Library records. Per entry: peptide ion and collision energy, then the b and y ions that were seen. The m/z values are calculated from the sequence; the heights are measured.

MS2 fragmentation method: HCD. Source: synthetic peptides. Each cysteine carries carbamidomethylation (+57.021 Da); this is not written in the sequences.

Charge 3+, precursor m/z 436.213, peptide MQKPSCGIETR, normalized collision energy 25
[
> 175.119|31 = y1
> 259.650|20 = y4^2+
> 260.106|153 = b2
> 276.167|224 = y2
> 366.662|31 = b6^2+
> 368.176|41 = y6^2+
> 388.201|10 = b3
> 395.173|31 = b7^2+
> 405.209|367 = y3
> 451.715|20 = b8^2+
> 460.219|224 = y8^2+
> 518.293|92 = y4
> 524.266|1000 = y9^2+
> 572.286|10 = b5
> 575.315|275 = y5
> 588.296|377 = y10^2+
> 735.345|41 = y6
> 789.338|61 = b7
> 822.377|31 = y7
> 919.430|326 = y8
]

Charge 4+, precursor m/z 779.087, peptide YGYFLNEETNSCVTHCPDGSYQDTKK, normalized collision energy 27
[
> 147.113|389 = y1
> 221.092|556 = b2
> 275.208|111 = y2
> 376.255|267 = y3
> 384.155|1000 = b3
> 463.733|355 = y8^2+
> 531.224|311 = b4
> 569.772|144 = y10^2+
> 599.263|244 = y15^3+
> 619.341|200 = y5
> 628.273|144 = y16^3+
> 644.308|289 = b5
> 649.788|167 = y11^2+
> 699.970|211 = y18^3+
> 718.317|355 = y12^2+
> 742.984|378 = y19^3+
> 758.351|333 = b6
> 768.841|478 = y13^2+
> 782.404|144 = y6
> 785.999|300 = y20^3+
> 824.013|533 = y21^3+
> 861.708|567 = y22^3+
> 887.393|156 = b7
> 898.391|711 = y15^2+
> 910.731|533 = y23^3+
> 926.458|411 = y8
> 941.907|789 = y16^2+
> 998.928|689 = y17^2+
> 1049.452|911 = y18^2+
> 1113.973|500 = y19^2+
> 1138.537|400 = y10
> 1178.495|389 = y20^2+
> 1235.516|333 = y21^2+
> 1298.568|144 = y11
]

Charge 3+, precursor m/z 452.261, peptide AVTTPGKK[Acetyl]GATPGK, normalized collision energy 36
[
> 147.113|390 = y1
> 171.113|380 = b2
> 204.134|230 = y2
> 301.187|890 = y3
> 328.192|80 = b7^2+
> 402.235|60 = y4
> 443.261|80 = y9^2+
> 491.788|1000 = y10^2+
> 530.293|180 = y6
> 542.311|50 = y11^2+
> 700.399|150 = y7
> 885.515|170 = y9
> 982.568|260 = y10
]

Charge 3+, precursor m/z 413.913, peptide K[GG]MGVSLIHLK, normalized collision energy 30
[
> 147.113|180 = y1
> 199.132|100 = y3^2+
> 255.674|100 = y4^2+
> 260.197|240 = y2
> 312.216|90 = y5^2+
> 355.732|200 = y6^2+
> 374.186|260 = b2
> 397.256|710 = y3
> 405.266|30 = y7^2+
> 431.207|650 = b3
> 433.777|90 = y8^2+
> 490.771|20 = b8^2+
> 499.297|90 = y9^2+
> 510.340|740 = y4
> 530.276|160 = b4
> 617.308|140 = b5
> 623.424|370 = y5
> 710.456|1000 = y6
> 730.392|60 = b6
> 809.524|60 = y7
> 843.476|40 = b7
> 866.546|260 = y8
> 997.586|90 = y9
]

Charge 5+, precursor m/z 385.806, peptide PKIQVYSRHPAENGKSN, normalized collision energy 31
[
> 133.061|120 = y1
> 220.093|130 = y2
> 226.155|240 = b2
> 283.687|40 = b5^2+
> 324.859|50 = b8^3+
> 339.239|120 = b3
> 348.188|80 = y3
> 370.545|1000 = b9^3+
> 402.896|50 = b10^3+
> 405.209|260 = y4
> 408.696|40 = y8^2+
> 426.575|80 = b11^3+
> 467.298|70 = b4
> 469.589|60 = b12^3+
> 486.785|420 = b8^2+
> 507.604|10 = b13^3+
> 519.252|100 = y5
> 526.611|20 = b14^3+
> 555.314|670 = b9^2+
> 566.366|50 = b5
> 639.359|30 = b11^2+
> 648.295|30 = y6
> 703.881|10 = b12^2+
> 719.332|20 = y7
> 729.429|20 = b6
> 972.562|30 = b8
]

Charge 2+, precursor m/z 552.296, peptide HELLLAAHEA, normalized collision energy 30
[
> 267.109|1000 = b2
> 339.203|30 = b6^2+
> 356.156|510 = y3
> 380.193|260 = b3
> 427.194|160 = y4
> 443.251|690 = b8^2+
> 493.277|200 = b4
> 498.231|220 = y5
> 507.772|760 = b9^2+
> 606.361|110 = b5
> 611.315|150 = y6
> 677.398|240 = b6
> 724.399|160 = y7
> 748.435|750 = b7
> 837.483|400 = y8
> 885.494|30 = b8
> 966.525|220 = y9
]